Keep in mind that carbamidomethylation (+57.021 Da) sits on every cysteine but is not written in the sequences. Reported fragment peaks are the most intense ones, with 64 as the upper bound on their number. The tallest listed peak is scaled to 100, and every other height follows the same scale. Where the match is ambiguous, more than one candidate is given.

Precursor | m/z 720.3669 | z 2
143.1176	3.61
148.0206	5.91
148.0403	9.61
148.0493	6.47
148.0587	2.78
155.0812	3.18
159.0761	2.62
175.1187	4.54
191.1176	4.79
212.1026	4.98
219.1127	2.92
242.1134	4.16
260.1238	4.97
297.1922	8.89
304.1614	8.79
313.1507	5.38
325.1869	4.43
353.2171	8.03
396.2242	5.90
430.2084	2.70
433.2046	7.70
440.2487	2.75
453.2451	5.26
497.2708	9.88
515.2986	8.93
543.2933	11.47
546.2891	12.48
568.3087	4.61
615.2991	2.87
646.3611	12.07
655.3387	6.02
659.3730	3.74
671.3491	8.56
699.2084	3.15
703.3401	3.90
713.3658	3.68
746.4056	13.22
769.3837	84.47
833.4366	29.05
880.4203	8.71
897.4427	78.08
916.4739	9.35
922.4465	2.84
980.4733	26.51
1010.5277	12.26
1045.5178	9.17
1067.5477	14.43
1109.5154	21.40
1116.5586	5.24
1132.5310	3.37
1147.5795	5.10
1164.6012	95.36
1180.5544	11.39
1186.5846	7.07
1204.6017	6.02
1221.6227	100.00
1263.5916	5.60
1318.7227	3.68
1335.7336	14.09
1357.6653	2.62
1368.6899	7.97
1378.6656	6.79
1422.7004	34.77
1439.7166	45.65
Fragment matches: int(GP) 155.08, int(SA) 159.08, a2 191.12, int(GPG) 212.10, b2 219.11, int(GSP) 242.11, int(AGSP) 313.15, int(GPGL) 325.19, y3 353.22, int(PGLQ) 396.22, b5 430.21, y4 440.25, int(PGLQG) 453.25, y5 497.27, a6 515.30, b6 543.29, y6 568.31, y7 655.34, b7 671.35, y9 769.38, y10-17 880.42, y10 897.44, y11 1010.53, y12 1067.55, y13-17 1147.58, y13 1164.60, y14-17 1204.60, y14 1221.62, y15 1368.69
Ranking:
* AFGPGLQGGSAGSPAR(+10.01) (very strong)
Molecular formula: C55[13C]6H96N16[15N]4O20; Mass error: +0.0 ppm; Intensity explained: 59%; Source protein: Filamin-A (FLNA, P21333); Measured neutral mass: 1438.719 Da

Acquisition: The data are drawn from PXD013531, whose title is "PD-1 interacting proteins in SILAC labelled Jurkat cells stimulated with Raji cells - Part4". Sample species: Homo sapiens. Conditions of this sample: strain: Jurkat T cells with heavy-labelled Raji B cells; material: PD-1-OST affinity-purified complexes from cell lysate; extract: Strep-Tactin affinity purification. The peptides come from proteins digested with trypsin. Instrument used: Orbitrap Fusion Lumos. The peak lists were processed by MaxQuant, which moves fragments of known charge to their 1+ m/z.